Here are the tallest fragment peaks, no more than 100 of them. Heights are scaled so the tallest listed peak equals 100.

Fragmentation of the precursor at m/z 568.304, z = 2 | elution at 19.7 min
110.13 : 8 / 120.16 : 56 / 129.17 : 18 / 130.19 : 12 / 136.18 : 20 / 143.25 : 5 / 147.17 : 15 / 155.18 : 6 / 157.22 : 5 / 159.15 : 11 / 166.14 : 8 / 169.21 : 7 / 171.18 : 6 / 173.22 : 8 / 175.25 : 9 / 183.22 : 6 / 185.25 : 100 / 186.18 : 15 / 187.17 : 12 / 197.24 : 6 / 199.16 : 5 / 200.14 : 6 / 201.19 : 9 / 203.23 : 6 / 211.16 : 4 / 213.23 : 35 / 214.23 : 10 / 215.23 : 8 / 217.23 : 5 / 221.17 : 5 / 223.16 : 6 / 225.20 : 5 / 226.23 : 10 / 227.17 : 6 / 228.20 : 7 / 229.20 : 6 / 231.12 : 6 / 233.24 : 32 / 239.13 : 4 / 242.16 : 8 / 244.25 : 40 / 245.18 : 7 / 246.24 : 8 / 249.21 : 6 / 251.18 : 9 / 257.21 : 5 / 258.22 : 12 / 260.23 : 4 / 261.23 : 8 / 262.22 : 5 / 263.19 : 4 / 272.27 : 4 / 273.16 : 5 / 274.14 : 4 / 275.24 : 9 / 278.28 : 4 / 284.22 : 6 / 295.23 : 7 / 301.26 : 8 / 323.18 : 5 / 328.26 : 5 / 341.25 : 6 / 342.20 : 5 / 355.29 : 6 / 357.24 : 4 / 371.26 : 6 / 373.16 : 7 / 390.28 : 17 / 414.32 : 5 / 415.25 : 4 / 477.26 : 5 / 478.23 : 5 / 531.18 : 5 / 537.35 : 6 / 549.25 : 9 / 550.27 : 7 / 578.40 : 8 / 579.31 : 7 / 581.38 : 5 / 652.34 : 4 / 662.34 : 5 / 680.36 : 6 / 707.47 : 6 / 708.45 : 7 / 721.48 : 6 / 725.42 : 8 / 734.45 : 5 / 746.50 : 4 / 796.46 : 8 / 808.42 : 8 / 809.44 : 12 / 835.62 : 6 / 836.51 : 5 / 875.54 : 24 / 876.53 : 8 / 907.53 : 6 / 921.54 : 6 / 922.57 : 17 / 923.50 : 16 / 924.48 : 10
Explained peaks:
mz,ion
129.17,y1-H2O
136.18,Imm-Y
147.17,y1
185.25,a2
213.23,b2
226.23,y2-H2O
244.25,y2
272.27,a3
357.24,y3
414.32,y4
721.48,y7
Ranking:
#1 VLSDGSYGIPK (0.99)
Modified residues: none
Molecular formula: C51H82N12O17
Share of listed intensity explained: 26%
Neutral mass: 1134.593 Da
Residues whose order the peaks leave open: V1-L2, S3-D4, G5-Y7

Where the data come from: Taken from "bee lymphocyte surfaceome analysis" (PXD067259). Source species: Apis mellifera. Recorded for this sample: material: hemocytes; extract: cell-surface tryptic shaving peptides. The proteins were cleaved with trypsin. How were the spectra acquired? On Orbitrap Exploris 240, using HCD. Fragments were measured at unit resolution, so match them within 0.5 m/z.